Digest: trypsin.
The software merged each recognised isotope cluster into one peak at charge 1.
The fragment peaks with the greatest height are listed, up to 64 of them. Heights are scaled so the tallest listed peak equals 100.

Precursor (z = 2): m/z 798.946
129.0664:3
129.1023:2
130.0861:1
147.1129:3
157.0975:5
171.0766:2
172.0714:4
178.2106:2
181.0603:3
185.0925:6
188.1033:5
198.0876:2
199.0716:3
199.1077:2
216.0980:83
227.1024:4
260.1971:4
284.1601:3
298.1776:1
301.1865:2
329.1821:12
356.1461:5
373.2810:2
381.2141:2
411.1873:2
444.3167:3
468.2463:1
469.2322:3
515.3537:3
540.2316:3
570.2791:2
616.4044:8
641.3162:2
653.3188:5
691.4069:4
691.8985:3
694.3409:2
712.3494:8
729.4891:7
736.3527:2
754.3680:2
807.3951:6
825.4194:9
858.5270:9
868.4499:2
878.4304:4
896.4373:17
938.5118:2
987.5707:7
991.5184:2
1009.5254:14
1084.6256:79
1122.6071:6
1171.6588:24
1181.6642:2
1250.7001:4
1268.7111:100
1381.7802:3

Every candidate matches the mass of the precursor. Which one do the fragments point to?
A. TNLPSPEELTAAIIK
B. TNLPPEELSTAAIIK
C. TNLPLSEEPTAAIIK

Answer: A
Compare the matched b and y ions: 15 for A, 12 for B and 12 for C.

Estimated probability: 0.99
Peaks accounted for:
y(1)-H2O	129.10
y(1)-NH3	130.09
y(1)	147.11
int(PS-CO)	157.10
int(PS)	185.09
a(2)	188.10
b(2)-H2O	198.09
b(2)-NH3	199.07
int(PE-CO)	199.11
b(2)	216.10
int(PE)	227.10
y(2)	260.20
int(LPS)	298.18
a(3)	301.19
b(3)	329.18
int(PEE)	356.15
y(3)	373.28
int(PSPE)	411.19
y(4)	444.32
int(PEEL)	469.23
y(5)	515.35
int(PSPEE)	540.23
int(PEELT)	570.28
y(6)	616.40
int(PEELTA)	641.32
int(PSPEEL)	653.32
y(13)^2	691.41
y(7)	729.49
y(8)	858.53
y(9)	987.57
y(10)	1084.63
y(11)	1171.66
y(12)-H2O	1250.70
y(12)	1268.71